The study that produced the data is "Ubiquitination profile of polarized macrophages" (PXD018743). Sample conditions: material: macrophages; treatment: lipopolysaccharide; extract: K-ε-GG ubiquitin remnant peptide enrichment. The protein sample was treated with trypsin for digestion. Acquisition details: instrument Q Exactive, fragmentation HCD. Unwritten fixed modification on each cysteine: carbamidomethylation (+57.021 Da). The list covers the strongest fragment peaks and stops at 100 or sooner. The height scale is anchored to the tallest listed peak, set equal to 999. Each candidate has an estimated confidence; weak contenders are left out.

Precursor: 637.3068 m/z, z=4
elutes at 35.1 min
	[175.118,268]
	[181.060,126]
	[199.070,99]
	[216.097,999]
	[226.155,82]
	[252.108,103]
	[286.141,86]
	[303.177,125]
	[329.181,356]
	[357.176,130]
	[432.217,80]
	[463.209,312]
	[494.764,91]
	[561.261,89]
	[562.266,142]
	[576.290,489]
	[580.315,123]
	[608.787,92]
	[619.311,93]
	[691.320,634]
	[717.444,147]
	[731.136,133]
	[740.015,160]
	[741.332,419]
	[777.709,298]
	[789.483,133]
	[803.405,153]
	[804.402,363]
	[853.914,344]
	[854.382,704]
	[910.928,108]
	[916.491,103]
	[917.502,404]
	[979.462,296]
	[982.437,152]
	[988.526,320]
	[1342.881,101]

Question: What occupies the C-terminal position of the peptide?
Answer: R, that is, arginine.

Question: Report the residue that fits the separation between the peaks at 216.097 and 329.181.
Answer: The gap comes to 113.084. The residue that fits is leucine or isoleucine (L/I), residue mass 113.084.

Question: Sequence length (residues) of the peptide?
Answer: 19 residues in total.

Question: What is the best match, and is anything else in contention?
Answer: SQLLM[+15.9949]HNPKPCK[+114.0429]QYDLCQR, strong, 95%

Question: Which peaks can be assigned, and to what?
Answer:
- b2, 216.097
- y6, 854.382
- y5, 691.320
- y4, 576.290
- y10²⁺, 741.332
- b3, 329.181
- y12²⁺, 853.914
- y3, 463.209
- y17³⁺, 777.709
- y14²⁺, 979.462
- y1, 175.118
- y16³⁺, 740.015
- y7, 982.437
- y2, 303.177
- y13²⁺, 910.928
- int HN, 252.108
- b2-NH3, 199.070
- b14³⁺, 619.311
- int PK, 226.155

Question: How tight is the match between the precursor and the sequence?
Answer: Compared with the calculated m/z (637.3070), the error amounts to -0.3 ppm.

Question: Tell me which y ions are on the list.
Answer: y1, y2, y3, y4, y5, y6, y7, y10, y12, y13, y14, y16 and y17.

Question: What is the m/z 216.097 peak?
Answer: Identity of m/z 216.097: b2 - the first 2 residues (SQ), charge 1+.